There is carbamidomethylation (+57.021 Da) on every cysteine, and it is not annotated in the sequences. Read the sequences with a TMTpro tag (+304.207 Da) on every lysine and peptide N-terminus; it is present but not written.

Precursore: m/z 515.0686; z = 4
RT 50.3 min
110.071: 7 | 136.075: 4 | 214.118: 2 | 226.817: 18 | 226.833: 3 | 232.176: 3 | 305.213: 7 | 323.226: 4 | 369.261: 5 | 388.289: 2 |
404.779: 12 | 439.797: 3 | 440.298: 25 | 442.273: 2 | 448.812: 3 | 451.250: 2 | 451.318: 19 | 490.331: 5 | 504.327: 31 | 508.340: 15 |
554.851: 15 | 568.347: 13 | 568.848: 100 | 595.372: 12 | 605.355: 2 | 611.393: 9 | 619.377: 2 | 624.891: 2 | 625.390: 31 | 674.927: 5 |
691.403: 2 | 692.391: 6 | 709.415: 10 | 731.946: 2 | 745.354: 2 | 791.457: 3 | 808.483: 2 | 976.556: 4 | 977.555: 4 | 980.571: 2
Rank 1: KAAQEIVNSGK
Estimated confidence: very strong, 99%
Also possible: nothing close
PTMs: only the fixed ones; Formula: C72[13C]21H160N18[15N]6O26; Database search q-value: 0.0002; Measured neutral mass: 2056.245 Da; Order not shown by the fragments: none
Peaks accounted for:
- internal-VN, 214.118
- whole tag, 305.213
- b(1)(2+), 369.261
- b(2)(2+), 404.779
- b(3)(2+), 440.298
- y(1), 451.318
- y(2)-H2O, 490.331
- b(4)(2+), 504.327
- y(2), 508.340
- b(5)(2+), 568.848
- y(3), 595.372
- b(6)(2+), 625.390
- b(7)(2+), 674.927
- y(4)-H2O, 691.403
- y(4)-NH3, 692.391
- y(4), 709.415
- b(8)(2+), 731.946
- y(5)-NH3, 791.457
- y(5), 808.483

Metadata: Digested with trypsin. Measured on Orbitrap Fusion Lumos.